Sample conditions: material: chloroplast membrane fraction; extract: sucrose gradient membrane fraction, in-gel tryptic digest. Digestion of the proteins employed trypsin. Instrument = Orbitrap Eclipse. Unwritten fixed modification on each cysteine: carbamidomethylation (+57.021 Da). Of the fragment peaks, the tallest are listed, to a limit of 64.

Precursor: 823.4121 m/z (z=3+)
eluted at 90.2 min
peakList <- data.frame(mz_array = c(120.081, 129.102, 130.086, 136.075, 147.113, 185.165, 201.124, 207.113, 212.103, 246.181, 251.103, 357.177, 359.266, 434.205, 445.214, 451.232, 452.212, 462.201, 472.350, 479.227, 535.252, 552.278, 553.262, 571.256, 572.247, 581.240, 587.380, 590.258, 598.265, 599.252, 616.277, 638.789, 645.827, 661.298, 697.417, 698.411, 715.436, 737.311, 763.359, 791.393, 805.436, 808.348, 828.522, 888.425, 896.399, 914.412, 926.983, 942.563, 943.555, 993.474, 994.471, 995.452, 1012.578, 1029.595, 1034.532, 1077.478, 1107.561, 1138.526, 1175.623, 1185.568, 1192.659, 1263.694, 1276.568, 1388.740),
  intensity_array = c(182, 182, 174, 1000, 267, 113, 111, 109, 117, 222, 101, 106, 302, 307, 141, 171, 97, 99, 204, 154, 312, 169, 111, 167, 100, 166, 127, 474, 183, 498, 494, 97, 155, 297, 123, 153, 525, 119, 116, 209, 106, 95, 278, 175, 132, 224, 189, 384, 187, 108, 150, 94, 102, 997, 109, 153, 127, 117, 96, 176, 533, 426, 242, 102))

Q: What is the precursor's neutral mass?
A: It is 2467.214 Da, since (m/z − 1.00728) × 3 gives that value.

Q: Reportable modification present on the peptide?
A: Yes, the peptide is modified: oxidation on M6.

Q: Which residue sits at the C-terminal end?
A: K = lysine.

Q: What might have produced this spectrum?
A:
1) NGPSLM(ox)PGGSYQAYSNIQDILVK [99%]

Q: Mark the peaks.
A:
  147.113 y(1)
  246.181 y(2)
  359.266 y(3)
  472.350 y(4)
  587.380 y(5)
  715.436 y(6)
  828.522 y(7)
  942.563 y(8)
  1029.595 y(9)
  1192.659 y(10)
  1263.694 y(11)
  926.983 y(17)^2
  616.277 b(6)
  914.412 b(10)
  1077.478 b(11)
  1276.568 b(13)
  129.102 y(1)-H2O
  130.086 y(1)-NH3
  698.411 y(6)-NH3
  1012.578 y(9)-NH3
  1175.623 y(10)-NH3
  451.232 b(5)-H2O
  452.212 b(5)-NH3
  552.278 b(6)-CH4SO
  598.265 b(6)-H2O
  599.252 b(6)-NH3
  896.399 b(10)-H2O
  201.124 int(SL)
  212.103 int(PGG)
  251.103 int(SY)
  357.177 int(IQD)
  445.214 int(PSLM(ox))
  462.201 int(PGGSY)
  590.258 int(PGGSYQ)
  136.075 imm Y

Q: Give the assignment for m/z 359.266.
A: At m/z 359.266 the ion is y(3), which denotes the last 3 residues (LVK), charge 1+.

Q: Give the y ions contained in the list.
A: y1, y2, y3, y4, y5, y6, y7, y8, y9, y10, y11 and y17.

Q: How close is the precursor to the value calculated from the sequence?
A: The mass error is +3.7 ppm, as the calculated m/z is 823.4091.

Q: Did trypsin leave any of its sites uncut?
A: Zero.